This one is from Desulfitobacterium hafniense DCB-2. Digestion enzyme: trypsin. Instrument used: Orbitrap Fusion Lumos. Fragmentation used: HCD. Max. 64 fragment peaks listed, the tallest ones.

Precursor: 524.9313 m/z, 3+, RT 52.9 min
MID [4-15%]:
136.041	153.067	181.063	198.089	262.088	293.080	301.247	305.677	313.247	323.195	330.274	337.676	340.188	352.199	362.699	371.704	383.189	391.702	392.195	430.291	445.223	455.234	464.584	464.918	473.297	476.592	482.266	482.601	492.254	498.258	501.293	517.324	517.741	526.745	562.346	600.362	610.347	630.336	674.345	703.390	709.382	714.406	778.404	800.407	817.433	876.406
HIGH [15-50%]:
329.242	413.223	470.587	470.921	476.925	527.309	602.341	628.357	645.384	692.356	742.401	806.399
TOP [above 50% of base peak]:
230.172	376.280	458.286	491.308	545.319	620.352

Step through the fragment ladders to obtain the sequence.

The 3+ precursor at m/z 524.9313 corresponds to a neutral mass of 1571.772 Da.

y series (read from the C-terminus; start 19.018, water plus a proton):
y1 376.280: +357.262 = K(+229.16)
y2 491.308: +115.028 = D
y3 620.352: +129.044 = E
From the end of the y ladder to the whole peptide (MH+): 952.43 = a stretch that the mass alone does not identify

b series, N-terminal end first, starting from the mass of a proton (1.007):
b1 329.242: +328.235 = V with the terminal +229.16
b2 458.286: +129.044 = E
b3 545.319: +87.033 = S
b4 692.356: +147.037 = M(+15.99)
b5 806.399: +114.043 = N

b 806.399 plus y 620.352 differs from the neutral mass plus two protons by 147.04 = M(+15.99)

The sequence assigned to this spectrum is (+229.16)-VESM(+15.99)NM(+15.99)EDK(+229.16), and its computed mass is 1571.758 Da.

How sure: 99%
Peaks accounted for: {"y1": 376.280, "y2": 491.308, "y3": 620.352, "b1": 329.242, "b2": 458.286, "b3": 545.319, "b4": 692.356, "b5": 806.399, "y2-H2O": 473.297, "y3-H2O": 602.341, "y4-CH4SO": 703.390, "y5-CH4SO": 817.433, "b3-H2O": 527.309, "b4-CH4SO": 628.357, "b4-H2O": 674.345, "b5-CH4SO": 742.401, "a1": 301.247, "a2": 430.291, "a3": 517.324, "a5": 778.404, "internal-M(+15.99)N": 262.088, "tag ion": 230.172}